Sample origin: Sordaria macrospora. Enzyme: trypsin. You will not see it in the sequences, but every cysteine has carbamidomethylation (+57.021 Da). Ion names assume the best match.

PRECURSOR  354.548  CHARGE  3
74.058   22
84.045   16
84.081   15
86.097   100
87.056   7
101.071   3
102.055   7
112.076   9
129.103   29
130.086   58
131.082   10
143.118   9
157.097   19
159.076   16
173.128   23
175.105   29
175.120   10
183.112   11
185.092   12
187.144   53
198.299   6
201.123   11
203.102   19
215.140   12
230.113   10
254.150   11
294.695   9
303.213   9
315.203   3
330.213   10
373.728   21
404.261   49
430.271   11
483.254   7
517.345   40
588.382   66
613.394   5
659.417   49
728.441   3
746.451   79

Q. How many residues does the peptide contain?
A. 10 amino acid residues.

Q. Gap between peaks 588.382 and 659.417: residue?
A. They sit 71.035 apart, and that matches alanine (A) (residue mass 71.037).

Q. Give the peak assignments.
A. y1 +R (175.120); y2 +K (303.213); y3 +T (404.261); y4 +I (517.345); y5 +A (588.382); y5²⁺ (294.695); y6 +A (659.417); y6²⁺ (330.213); y7 +S (746.451); y7²⁺ (373.728); y8²⁺ +L (430.271); b2 +TT (203.102); y7-H2O (728.441); b2-H2O (185.092); a2 (175.105); int SA-CO (131.082); int SA (159.076); int LS-CO (173.128); int LS-H2O (183.112); int TL-CO (187.144); int LS (201.123); int TL (215.140); int SAA (230.113); imm. K-NH3 (84.081); imm. L/I (86.097)

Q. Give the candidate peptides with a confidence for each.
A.
* TTLSAAITKR (99%)

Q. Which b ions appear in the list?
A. b2.

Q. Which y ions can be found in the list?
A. y1, y2, y3, y4, y5, y6, y7 and y8.

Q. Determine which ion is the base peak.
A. Peak at m/z 86.097, assigned imm. L/I: the immonium ion of leucine or isoleucine.

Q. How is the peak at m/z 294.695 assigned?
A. The peak at m/z 294.695 is assigned to y5²⁺, which represents the last 5 residues (AITKR), charge 2+.